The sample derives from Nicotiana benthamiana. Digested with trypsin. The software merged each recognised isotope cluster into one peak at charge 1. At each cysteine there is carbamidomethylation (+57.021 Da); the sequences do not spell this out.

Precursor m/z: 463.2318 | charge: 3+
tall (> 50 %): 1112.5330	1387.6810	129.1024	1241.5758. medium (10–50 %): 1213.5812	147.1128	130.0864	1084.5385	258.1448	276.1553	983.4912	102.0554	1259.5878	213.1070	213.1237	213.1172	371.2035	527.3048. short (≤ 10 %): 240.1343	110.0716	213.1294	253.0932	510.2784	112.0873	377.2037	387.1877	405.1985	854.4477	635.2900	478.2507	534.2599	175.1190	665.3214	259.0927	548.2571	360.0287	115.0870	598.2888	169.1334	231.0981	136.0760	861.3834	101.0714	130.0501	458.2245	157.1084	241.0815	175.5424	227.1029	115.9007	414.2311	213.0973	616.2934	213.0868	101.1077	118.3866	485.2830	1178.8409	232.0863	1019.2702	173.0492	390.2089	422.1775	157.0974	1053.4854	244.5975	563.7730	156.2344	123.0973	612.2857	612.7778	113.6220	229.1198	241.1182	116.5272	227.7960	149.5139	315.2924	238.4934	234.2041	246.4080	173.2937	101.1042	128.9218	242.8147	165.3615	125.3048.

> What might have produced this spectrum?
RVDRPETEEEK
Probability correct: 99%

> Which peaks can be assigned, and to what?
1112.5330 is b9+, 1387.6810 is prec+, 129.1024 is y1-H2O+, 1241.5758 is b10+, 1213.5812 is a10+, 147.1128 is y1+, 130.0864 is y1-NH3+, 1084.5385 is a9+, 258.1448 is y2-H2O+, 276.1553 is y2+, 983.4912 is b8+, 102.0554 is immonium E, 371.2035 is b3+, 527.3048 is b4+, 510.2784 is b4-NH3+, 112.0873 is immonium R-NH3, 377.2037 is b6++, 387.1877 is y3-H2O+, 405.1985 is y3+, 854.4477 is b7+, 635.2900 is y5+, 259.0927 is int. EE, 548.2571 is b9-NH3++, 231.0981 is int. ET, 861.3834 is y7+, 241.0815 is int. EE-H2O, 227.1029 is int. PE, 616.2934 is y10++, 213.0868 is int. ET-H2O, 101.1077 is immonium K, 612.2857 is b10-H2O++, 612.7778 is b10-NH3++

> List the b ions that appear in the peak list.
b3, b4, b6, b7, b8, b9 and b10.

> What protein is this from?
Uncharacterized protein LOC104240013 (LOC104240013, A0A1U7Y1J2, Nicotiana sylvestris), residues 393 to 403 (shared; other genes: 1).